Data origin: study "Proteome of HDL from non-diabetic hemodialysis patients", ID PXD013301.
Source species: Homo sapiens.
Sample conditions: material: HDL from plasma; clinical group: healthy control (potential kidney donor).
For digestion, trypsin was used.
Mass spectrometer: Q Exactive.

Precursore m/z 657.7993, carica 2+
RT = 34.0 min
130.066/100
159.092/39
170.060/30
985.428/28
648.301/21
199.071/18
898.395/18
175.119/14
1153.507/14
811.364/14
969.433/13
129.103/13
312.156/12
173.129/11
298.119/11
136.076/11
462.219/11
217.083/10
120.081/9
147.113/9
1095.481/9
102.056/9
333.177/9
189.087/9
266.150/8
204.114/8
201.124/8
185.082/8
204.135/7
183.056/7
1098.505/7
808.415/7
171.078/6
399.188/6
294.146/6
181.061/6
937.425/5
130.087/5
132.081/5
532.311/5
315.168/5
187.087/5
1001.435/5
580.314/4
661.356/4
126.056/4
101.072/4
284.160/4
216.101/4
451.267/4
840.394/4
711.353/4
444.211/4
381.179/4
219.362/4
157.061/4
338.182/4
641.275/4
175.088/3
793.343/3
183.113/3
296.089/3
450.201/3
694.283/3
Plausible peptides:
- ESLSSYWES[Formyl]AK, very likely
Mods: formylation on S9
Calculated monoisotopic mass: 1313.5776 Da
Mass error: +4.9 ppm
Taxon: Homo sapiens
Peak labels:
147.11  y1+
333.18  y3+
462.22  y4+
648.30  y5+
811.36  y6+
898.40  y7+
985.43  y8+
1098.51  y9+
217.08  b2+
129.10  y1-H2O+
130.09  y1-NH3+
201.12  y2-NH3+
315.17  y3-H2O+
444.21  y4-H2O+
199.07  b2-H2O+
312.16  b3-H2O+
399.19  b4-H2O+
102.06  a1+
189.09  a2+
136.08  imm. Y
159.09  imm. W